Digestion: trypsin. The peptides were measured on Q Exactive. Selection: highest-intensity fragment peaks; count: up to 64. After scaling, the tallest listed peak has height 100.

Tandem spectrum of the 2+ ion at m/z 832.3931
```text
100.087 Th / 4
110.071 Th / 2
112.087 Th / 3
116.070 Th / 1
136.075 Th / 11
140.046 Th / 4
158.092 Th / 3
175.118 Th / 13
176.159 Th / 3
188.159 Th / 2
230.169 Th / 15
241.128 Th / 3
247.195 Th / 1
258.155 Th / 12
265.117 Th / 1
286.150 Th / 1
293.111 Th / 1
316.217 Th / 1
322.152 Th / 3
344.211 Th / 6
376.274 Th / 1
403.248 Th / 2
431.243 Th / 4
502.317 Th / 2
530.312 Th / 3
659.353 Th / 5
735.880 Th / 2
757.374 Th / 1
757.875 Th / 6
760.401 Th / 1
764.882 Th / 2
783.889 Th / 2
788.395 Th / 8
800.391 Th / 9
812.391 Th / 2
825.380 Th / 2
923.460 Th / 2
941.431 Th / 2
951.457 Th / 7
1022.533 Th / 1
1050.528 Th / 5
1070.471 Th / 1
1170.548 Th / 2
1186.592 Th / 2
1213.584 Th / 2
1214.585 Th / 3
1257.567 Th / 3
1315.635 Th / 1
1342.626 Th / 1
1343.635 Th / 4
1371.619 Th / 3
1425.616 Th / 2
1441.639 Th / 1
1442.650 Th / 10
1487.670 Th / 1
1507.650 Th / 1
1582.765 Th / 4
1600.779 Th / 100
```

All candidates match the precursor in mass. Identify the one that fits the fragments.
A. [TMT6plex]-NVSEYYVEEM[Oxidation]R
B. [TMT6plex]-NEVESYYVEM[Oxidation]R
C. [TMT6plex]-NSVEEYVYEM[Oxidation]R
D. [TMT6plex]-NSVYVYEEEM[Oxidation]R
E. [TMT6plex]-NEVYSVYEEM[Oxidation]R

Which one? C, [TMT6plex]-NSVEEYVYEM[Oxidation]R.

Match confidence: near certain, 99%
Assignments:
  230.169 tag ion
  175.118 y1
  258.155 y2-CH4SO
  136.075 immonium Y
  800.391 parent-CH4SO 2+
  788.395 b5
  951.457 b6
  344.211 b1
  1050.528 b7
  659.353 b4
  431.243 b2
  158.092 y1-NH3
  322.152 y2
  530.312 b3
  112.087 immonium R-NH3
  812.391 y6-CH4SO
  502.317 a3
  941.431 y7-CH4SO
  923.460 a6
  403.248 a2
  1213.584 b8
  316.217 a1
  1342.626 b9
  1070.471 y8-CH4SO
  760.401 a5
  1022.533 a7